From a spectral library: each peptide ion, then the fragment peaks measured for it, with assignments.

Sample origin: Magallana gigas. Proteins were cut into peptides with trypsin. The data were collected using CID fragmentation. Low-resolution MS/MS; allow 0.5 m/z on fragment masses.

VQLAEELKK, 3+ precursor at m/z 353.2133
117.10	2	?
147.09	4	y1
170.10	3	?
173.10	1	?
194.47	3	?
201.11	1	?
211.11	6	b2-NH3
218.08	9	?
228.14	12	b2
229.11	2	?
246.12	9	?
250.30	2	y4-H2O++
259.30	2	y4++
260.23	1	?
314.52	1	?
315.34	3	?
320.55	1	?
323.91	4	y5++
328.97	1	?
331.75	1	?
336.32	23	?
341.41	2	b3
342.02	2	?
343.56	1	?
344.59	22	?
345.26	3	?
346.59	1	?
347.58	5	?
406.93	2	?
415.93	100	y7++
416.80	5	?
428.13	1	?
460.33	27	?
461.36	5	?
471.33	35	?
472.25	4	?
479.89	21	y8++
480.74	2	?
503.26	1	?
504.27	2	?
505.21	1	?
517.30	1	?
542.32	2	?
559.28	2	?
591.29	2	?
601.34	4	?
646.44	2	?
Estimated confidence: very strong